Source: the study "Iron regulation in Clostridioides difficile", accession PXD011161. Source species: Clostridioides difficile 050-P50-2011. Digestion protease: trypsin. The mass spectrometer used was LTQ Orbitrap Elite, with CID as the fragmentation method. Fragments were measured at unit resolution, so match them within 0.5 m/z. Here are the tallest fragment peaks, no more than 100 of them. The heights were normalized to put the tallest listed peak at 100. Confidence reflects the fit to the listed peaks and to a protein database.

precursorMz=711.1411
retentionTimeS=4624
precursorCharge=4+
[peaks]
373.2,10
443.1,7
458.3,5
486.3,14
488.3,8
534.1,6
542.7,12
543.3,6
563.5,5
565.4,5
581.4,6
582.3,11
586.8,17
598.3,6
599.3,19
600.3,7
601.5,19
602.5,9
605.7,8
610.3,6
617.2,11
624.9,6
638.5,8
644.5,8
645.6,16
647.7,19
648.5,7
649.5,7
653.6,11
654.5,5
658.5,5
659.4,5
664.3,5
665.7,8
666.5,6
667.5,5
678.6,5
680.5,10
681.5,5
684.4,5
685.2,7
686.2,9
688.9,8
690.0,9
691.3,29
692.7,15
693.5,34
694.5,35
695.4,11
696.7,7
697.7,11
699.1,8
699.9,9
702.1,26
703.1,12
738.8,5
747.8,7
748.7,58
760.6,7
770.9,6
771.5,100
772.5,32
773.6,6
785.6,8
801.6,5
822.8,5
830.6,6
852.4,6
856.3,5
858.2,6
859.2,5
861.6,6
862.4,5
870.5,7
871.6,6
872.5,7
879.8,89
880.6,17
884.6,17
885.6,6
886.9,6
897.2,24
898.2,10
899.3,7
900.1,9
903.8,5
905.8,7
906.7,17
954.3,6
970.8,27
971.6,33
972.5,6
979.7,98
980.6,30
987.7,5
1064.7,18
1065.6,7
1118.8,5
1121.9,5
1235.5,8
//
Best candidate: LNSNAVPM(+15.99)QLPIGKEDSFIGIIDLLK
Confidence in the match: 98%
Also possible: n/a
Modifications: oxidation on M8
Chemical formula: C128H213N31O39S
Precursor error: -0.2 ppm
Bond coverage: 8 of 25
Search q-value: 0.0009
Protein match: Elongation factor G (fusA, Q18CF4)
Position in protein: 155-180
Taxon: Clostridioides difficile
Residues whose order the peaks leave open: L1-V6, P7-Q9, P11-F18, G20-I21, L24-K26
Ions assigned: 373.2 = y3, 488.3 = y4, 586.8 = y16^3, 599.3 = b6, 600.3 = b6+i, 601.5 = y5, 602.5 = y5+i, 748.7 = y20^3, 771.5 = y7, 772.5 = y7+i, 879.8 = y16^2, 884.6 = y8, 885.6 = y8+i, 971.6 = b9, 972.5 = b9+i, 979.7 = b18^2, 1064.7 = b20^2 or y19-18^2